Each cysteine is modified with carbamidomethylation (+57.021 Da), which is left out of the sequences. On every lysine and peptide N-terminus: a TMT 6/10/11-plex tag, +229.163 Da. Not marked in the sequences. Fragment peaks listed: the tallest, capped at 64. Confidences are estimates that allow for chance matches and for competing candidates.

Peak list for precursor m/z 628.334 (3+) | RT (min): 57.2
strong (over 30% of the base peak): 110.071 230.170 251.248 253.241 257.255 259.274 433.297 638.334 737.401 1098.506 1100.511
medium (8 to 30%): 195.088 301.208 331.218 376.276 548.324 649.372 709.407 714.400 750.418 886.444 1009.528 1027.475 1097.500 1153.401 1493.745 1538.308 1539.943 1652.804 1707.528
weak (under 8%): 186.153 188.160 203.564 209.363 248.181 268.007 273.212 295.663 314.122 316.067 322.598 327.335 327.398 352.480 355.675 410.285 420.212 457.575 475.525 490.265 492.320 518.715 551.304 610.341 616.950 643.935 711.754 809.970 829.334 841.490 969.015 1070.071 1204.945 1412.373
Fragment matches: 110.07 imm H, 230.17 cleaved tag, 273.21 a1, 301.21 b1, 376.28 y1, 433.30 y2, 548.32 y3, 551.30 b3, 610.34 a4, 638.33 b4, 649.37 y4, 709.41 a5, 737.40 b5, 750.42 y5, 1009.53 y8
Sequence: ASYSVHGTTTTN[+0.9840]GK (99%)
Modified residues: deamidation on N12
Molecular formula: C75[13C]8H133N19[15N]2O28
Calculated monoisotopic mass: 1881.9838 Da
Intensity explained: 39%
Cleavages seen: 10 of 13
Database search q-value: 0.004
Organism: Mytilus galloprovincialis
Observed mass: 1881.980 Da

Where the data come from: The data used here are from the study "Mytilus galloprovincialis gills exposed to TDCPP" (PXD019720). Taxon: Mytilus galloprovincialis. Conditions of this sample: run type: fraction series; material: gills; mixed conditions: control, solvent control (acetone) and TDCPP 10 µg/L at 7 and 28 days; extract: high pH reversed-phase peptide fraction; fraction: fraction 6. Enzyme used for proteolysis: trypsin. For these measurements the instrument was LTQ Orbitrap Elite.